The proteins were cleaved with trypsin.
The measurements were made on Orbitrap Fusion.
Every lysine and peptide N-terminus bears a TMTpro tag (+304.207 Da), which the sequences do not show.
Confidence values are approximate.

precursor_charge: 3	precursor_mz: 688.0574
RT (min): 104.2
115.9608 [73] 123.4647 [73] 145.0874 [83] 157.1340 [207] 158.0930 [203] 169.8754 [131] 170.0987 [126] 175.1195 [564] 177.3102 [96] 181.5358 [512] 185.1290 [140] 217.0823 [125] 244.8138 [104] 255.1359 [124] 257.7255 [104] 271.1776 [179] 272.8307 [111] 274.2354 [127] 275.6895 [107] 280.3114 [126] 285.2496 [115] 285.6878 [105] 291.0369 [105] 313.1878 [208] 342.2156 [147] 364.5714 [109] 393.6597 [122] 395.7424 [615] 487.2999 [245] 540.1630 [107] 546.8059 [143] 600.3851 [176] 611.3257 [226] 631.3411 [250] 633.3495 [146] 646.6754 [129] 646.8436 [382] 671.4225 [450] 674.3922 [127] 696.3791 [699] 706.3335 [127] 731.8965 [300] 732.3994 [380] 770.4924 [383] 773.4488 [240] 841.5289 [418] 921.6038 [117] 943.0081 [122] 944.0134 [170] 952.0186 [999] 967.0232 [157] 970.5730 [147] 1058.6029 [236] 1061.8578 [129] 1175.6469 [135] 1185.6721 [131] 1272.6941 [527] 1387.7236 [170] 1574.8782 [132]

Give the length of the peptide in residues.
Residue count: 16.

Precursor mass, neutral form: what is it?
The expression (m/z − 1.00728) × 3 evaluates to 2061.150 Da.

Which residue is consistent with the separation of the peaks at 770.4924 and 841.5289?
The interval measures 71.0365 and matches alanine (A), residue mass 71.0371.

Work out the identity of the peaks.
175.1195 y(1) +R
487.2999 y(4) +QAI
600.3851 y(5) +I
671.4225 y(6) +A
770.4924 y(7) +V
841.5289 y(8) +A
970.5730 y(9) +E
1185.6721 y(11) +QS
1272.6941 y(12) +S
1387.7236 y(13) +D
395.7424 b(4)(2+)
546.8059 b(7)(2+) +SQS
611.3257 b(8)(2+) +E
646.8436 b(9)(2+) +A
696.3791 b(10)(2+) +V
731.8965 b(11)(2+) +A
158.0930 y(1)-17
271.1776 y(2)-17
342.2156 y(3)-17
773.4488 b(4)-17
157.1340 AI-28 internal
185.1290 AI internal
217.0823 TD internal
313.1878 AIQ internal
732.3994 b(11)(2+)+i

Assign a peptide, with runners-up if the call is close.
#1 LRTDSQSEAVAIQAIR (firm)

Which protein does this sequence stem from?
Arf-GAP with GTPase, ANK repeat and PH domain-containing protein 2 (Agap2, Q3UHD9), residues 917 to 932.

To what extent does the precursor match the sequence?
Calc. m/z 688.0574, error 0.0 ppm.

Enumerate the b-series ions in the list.
b4, b7, b8, b9, b10 and b11.